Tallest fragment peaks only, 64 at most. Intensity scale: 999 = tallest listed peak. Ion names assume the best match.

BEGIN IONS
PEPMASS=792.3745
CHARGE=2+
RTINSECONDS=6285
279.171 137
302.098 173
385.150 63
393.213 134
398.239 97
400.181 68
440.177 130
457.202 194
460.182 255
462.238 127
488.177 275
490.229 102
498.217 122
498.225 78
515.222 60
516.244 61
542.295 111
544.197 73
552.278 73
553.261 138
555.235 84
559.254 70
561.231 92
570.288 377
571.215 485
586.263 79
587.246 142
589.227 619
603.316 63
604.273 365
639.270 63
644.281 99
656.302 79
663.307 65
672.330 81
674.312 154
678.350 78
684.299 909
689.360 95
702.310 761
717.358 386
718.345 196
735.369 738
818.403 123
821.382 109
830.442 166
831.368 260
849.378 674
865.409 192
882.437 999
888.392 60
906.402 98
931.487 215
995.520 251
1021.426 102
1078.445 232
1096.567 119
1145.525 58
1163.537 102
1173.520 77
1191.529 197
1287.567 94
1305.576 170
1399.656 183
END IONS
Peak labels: y2 +LF (279.171), y3 +N (393.213), y6 +DGI (678.350), y7 +G (735.369), y8 +F (882.437), y9 +L (995.520), y10 +T (1096.567), b3 +DAD (302.098), b4 +W (488.177), b5 +T (589.227), b6 +L (702.310), b7 +F (849.378), b8 +G (906.402), b9 +D (1021.426), b10 +G (1078.445), b11 +I (1191.529), b12 +N (1305.576), y7-H2O (717.358), y7-NH3 (718.345), y8-NH3 (865.409), b5-H2O (571.215), b6-H2O (684.299), b7-H2O (831.368), b8-H2O (888.392), b11-H2O (1173.520), b12-H2O (1287.567), a4 (460.182), a5 (561.231), a6 (674.312), a7 (821.382), a11 (1163.537), int(GINL) (398.239), int(DGIN) (400.181), int(DWTL) (516.244)
Putative IDs:
1. DADWTLFGDGINLF, very high
Mods: none
Theoretical neutral mass: 1582.7304 Da
Neutral mass: 1582.734 Da
Termini: one end was not made by the enzyme

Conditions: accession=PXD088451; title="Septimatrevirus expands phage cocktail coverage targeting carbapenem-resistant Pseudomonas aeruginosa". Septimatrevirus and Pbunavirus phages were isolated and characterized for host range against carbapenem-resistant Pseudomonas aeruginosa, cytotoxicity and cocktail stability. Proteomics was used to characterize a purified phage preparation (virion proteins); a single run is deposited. The enzyme used for digestion was trypsin. The instrument used was timsTOF HT.